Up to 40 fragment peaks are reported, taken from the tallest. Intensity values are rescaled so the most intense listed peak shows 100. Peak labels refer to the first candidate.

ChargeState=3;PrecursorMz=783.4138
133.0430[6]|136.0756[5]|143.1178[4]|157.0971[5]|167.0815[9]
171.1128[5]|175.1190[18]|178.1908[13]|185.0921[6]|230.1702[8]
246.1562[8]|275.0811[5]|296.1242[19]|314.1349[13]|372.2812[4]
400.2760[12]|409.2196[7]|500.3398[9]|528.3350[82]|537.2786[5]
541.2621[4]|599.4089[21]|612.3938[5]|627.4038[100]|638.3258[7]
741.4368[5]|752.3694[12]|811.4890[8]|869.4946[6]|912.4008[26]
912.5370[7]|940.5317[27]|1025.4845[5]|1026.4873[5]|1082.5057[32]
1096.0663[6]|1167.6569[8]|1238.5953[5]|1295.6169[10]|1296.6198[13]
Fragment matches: 175.1190 [y1 +R], 246.1562 [y2 +A], 409.2196 [y3 +Y], 537.2786 [y4 +Q], 638.3258 [y5 +T], 752.3694 [y6 +N], 912.4008 [y7 +C(cam)], 1025.4845 [y8 +L], 1082.5057 [y9 +G], 1238.5953 [y11 +GV], 1295.6169 [y12 +G], 400.2760 [b2 +(tmt)-GL], 528.3350 [b3 +Q], 627.4038 [b4 +V], 811.4890 [b6 +PS], 940.5317 [b7 +E], 1167.6569 [b10 +LGG], 372.2812 [a2], 500.3398 [a3], 599.4089 [a4], 912.5370 [a7], 143.1178 [int LG-CO], 157.0971 [int GV], 167.0815 [int PS-H2O], 171.1128 [int LG], 185.0921 [int PS], 275.0811 [int C(cam)N], 296.1242 [int PSE-H2O], 314.1349 [int PSE], 541.2621 [int PSELGG], 133.0430 [immonium C(cam)], 136.0756 [immonium Y], 230.1702 [intact tag], 1026.4873 [y8 iso1], 1296.6198 [y12 iso1]
Candidate sequences:
#1 (tmt)-GLQVPSELGGVGLC(cam)NTQYAR (99%)
Monoisotopic mass: 2347.2157 Da; Mass error: +1.6 ppm; Matched intensity: 94%; Backbone bonds with an ion: 17 of 19; Protein match: Very long-chain specific acyl-CoA dehydrogenase, mitochondrial (ACADVL, P49748); Protein positions: 143-162; Organism: Homo sapiens; Order not shown by the fragments: G1-L2, P5-S6

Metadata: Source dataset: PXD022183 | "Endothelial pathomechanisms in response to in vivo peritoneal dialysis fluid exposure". The sample was prepared from Homo sapiens. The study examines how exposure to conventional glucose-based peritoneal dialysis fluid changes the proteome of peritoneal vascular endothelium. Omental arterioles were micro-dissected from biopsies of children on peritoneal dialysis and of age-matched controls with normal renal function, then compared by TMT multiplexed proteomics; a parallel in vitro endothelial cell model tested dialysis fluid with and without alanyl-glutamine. Digest: trypsin. Acquisition details: instrument Q Exactive, fragmentation HCD.